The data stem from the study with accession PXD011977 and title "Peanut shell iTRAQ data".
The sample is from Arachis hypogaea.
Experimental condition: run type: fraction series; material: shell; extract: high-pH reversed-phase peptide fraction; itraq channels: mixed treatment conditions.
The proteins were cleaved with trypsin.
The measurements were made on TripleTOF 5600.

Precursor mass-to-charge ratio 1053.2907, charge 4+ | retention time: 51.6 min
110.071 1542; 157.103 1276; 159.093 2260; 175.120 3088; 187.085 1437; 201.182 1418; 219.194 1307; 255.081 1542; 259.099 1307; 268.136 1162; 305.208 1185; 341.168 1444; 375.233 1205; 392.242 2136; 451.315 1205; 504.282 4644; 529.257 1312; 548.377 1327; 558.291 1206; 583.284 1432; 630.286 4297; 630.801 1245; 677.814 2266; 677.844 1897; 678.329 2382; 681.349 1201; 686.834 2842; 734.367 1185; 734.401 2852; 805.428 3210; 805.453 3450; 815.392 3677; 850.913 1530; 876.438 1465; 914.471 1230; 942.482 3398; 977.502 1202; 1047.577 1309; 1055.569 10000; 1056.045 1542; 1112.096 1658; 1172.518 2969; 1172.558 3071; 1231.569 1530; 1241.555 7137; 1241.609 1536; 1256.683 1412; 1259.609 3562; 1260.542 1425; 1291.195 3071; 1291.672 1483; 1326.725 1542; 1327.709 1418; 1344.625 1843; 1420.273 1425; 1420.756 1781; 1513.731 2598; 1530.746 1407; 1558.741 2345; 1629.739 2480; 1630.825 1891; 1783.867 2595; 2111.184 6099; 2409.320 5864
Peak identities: 175.12 is y1 +R; 375.23 is y3 +TV; 504.28 is y4 +E; 876.44 is y8; 977.50 is y9 +T; 1055.57 is y20(2+); 1112.10 is y21(2+) +L; 2409.32 is y22 +W; 1291.20 is y24(2+) +AT; 1326.73 is y25(2+) +A; 392.24 is b1 +[iTRAQ8plex]-S; 734.40 is b4 +VEN; 805.43 is b5 +A; 942.48 is b6 +H; 529.26 is b7(2+) +D; 1172.56 is b8 +D; 1259.61 is b9 +S; 630.29 is b9(2+); 686.83 is b10(2+) +I; 1558.74 is b11 +W; 1629.74 is b12 +A; 815.39 is b12(2+); 850.91 is b13(2+) +A; 1241.56 is b9-H2O; 677.84 is b10-H2O(2+); 678.33 is b10-NH3(2+); 1783.87 is b14-H2O; 1231.57 is a9; 1530.75 is a11; 110.07 is Imm-H; 159.09 is Imm-W; 305.21 is cleaved tag
Candidates:
  [iTRAQ8plex]-SVENAHDDSIWAATWLPSTASRPPLLLTGSLDETVR | 99%
Mods: an iTRAQ 8-plex tag on the N-terminus; Formula: C179[13C]7H293N50[15N]O60; Precursor error: -7.4 ppm; Explained intensity: 63%; Cleavages seen: 19 of 35; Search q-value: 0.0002; Observed mass: 4209.134 Da; Order not fixed by the main ion series: V2-N4, P17-L27, G29-D32, T34-V35